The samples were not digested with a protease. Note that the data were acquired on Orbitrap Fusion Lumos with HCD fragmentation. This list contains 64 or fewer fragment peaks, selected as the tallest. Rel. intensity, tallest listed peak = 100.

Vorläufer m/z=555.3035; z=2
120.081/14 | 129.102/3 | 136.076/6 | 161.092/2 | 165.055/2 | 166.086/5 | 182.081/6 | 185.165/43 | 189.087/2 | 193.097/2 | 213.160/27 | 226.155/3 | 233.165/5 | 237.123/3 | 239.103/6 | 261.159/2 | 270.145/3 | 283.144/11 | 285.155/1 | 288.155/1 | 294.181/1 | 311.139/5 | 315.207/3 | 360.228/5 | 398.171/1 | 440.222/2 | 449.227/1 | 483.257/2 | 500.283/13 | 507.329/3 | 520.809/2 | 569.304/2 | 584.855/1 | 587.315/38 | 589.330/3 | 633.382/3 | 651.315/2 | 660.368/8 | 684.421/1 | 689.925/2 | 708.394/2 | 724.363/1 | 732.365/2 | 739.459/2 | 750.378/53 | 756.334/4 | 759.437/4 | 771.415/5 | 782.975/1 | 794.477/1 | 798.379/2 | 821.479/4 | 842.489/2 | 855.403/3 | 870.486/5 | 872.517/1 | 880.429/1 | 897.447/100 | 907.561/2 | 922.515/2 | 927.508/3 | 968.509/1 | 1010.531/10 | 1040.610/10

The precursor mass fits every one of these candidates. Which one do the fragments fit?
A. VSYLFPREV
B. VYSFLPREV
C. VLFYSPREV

Candidate C.

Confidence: almost certain
Fragment matches: y7 897.45, y6 750.38, a2 185.17, y5 587.32, b2 213.16, immonium F 120.08, y4 500.28, internal FY-CO 283.14, y8 1010.53, immonium Y 136.08, internal FY 311.14, b3 360.23, internal LF-CO 233.17, y4-NH3 483.26, internal LF 261.16, y6-H2O 732.37, y7-H2O++ 440.22, y5-H2O 569.30, y7++ 449.23, internal FYS 398.17, y5-H2O++ 285.16